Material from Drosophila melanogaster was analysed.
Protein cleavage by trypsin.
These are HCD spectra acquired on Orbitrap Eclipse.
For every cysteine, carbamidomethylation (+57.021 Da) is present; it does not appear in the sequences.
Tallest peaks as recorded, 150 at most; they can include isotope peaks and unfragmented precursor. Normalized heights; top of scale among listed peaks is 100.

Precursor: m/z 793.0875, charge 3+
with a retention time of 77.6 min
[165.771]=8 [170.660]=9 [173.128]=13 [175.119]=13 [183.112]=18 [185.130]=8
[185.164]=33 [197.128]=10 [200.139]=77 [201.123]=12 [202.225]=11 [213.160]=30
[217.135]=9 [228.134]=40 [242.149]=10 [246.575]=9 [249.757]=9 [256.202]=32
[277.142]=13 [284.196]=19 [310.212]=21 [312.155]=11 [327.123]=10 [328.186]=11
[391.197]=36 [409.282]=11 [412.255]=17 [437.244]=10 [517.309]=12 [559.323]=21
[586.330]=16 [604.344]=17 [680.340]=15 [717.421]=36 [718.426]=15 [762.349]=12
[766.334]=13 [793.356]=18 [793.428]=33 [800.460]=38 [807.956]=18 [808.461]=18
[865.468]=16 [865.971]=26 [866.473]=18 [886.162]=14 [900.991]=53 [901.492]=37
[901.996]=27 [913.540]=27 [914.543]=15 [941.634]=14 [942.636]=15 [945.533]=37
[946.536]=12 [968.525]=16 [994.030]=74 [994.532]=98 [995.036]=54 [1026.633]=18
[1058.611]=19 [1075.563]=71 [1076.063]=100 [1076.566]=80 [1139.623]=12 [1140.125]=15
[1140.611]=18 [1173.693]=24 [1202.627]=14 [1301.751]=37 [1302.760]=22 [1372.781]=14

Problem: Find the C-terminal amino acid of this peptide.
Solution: R = arginine.

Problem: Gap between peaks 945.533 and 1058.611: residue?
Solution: Here the gap is 113.078, a match for leucine or isoleucine (L/I) with its residue mass of 113.084.

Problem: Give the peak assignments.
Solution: 175.119 = y1, 517.309 = y4, 604.344 = y5, 717.421 = y6, 945.533 = y8, 1058.611 = y9, 807.956 = y14^2, 865.468 = y15^2, 900.991 = y16^2, 994.030 = y17^2, 1075.563 = y18^2, 228.134 = b2, 391.197 = b3, 586.330 = y5-H2O, 200.139 = a2, 173.128 = internal-LS-CO, 183.112 = internal-LS-H2O, 185.164 = internal-VI-CO, 201.123 = internal-LS, 213.160 = internal-VI, 242.149 = internal-LQ, 284.196 = internal-AVI, 718.426 = y6 M+1, 808.461 = y14^2 M+1, 865.971 = y15^2 M+1, 866.473 = y15^2 M+2, 901.492 = y16^2 M+1, 901.996 = y16^2 M+2, 946.536 = y8 M+1, 994.532 = y17^2 M+1, 995.036 = y17^2 M+2, 1076.063 = y18^2 M+1, 1076.566 = y18^2 M+2

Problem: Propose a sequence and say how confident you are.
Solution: {"NLYWADTERAVIEVLSLQTR": 0.99}

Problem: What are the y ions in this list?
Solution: y1, y4, y5, y6, y8, y9, y14, y15, y16, y17 and y18.

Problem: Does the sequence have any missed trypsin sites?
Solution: 1, C-terminal to R9.

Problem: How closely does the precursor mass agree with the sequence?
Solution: -1.3 ppm, based on a calculated m/z of 793.0885.